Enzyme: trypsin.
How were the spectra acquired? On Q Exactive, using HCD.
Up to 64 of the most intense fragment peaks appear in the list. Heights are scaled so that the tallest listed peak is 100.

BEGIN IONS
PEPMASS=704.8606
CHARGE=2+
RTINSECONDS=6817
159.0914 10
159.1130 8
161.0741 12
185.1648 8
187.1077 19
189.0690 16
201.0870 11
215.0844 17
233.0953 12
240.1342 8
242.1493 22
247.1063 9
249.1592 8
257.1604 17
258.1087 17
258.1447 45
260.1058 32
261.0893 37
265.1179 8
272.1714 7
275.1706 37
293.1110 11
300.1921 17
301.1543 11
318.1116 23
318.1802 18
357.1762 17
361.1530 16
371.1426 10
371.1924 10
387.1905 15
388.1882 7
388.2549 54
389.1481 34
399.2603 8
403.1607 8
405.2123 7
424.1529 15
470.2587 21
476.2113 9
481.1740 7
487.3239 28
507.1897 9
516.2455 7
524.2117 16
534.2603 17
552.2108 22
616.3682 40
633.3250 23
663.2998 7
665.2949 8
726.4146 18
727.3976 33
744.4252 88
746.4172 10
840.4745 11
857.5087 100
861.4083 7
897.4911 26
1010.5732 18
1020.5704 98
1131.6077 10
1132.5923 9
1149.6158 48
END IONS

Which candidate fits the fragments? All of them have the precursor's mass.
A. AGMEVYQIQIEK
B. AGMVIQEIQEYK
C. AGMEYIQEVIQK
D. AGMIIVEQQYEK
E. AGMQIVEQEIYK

C, i.e. AGMEYIQEVIQK. b and y ions that find a matching peak: 4 for A, 3 for B, 12 for C, 2 for D and 3 for E.

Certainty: 99%
Fragment assignments: internal-GM-CO at 161.0741; internal-GM at 189.0690; internal-ME-CO at 233.0953; internal-IQ at 242.1493; y2-H2O at 257.1604; internal-QE at 258.1087; y2-NH3 at 258.1447; b3 at 260.1058; internal-ME at 261.0893; internal-EY-CO at 265.1179; y2 at 275.1706; internal-EY at 293.1110; internal-GME at 318.1116; internal-QEV at 357.1762; a4 at 361.1530; internal-IQE at 371.1924; y3 at 388.2549; b4 at 389.1481; internal-YIQ at 405.2123; internal-MEY at 424.1529; internal-IQEV at 470.2587; internal-GMEY at 481.1740; y4 at 487.3239; b5 at 552.2108; y5 at 616.3682; b6 at 665.2949; y6-H2O at 726.4146; y6-NH3 at 727.3976; y6 at 744.4252; y7-NH3 at 840.4745; y7 at 857.5087; y8 at 1020.5704; y9-H2O at 1131.6077; y9-NH3 at 1132.5923; y9 at 1149.6158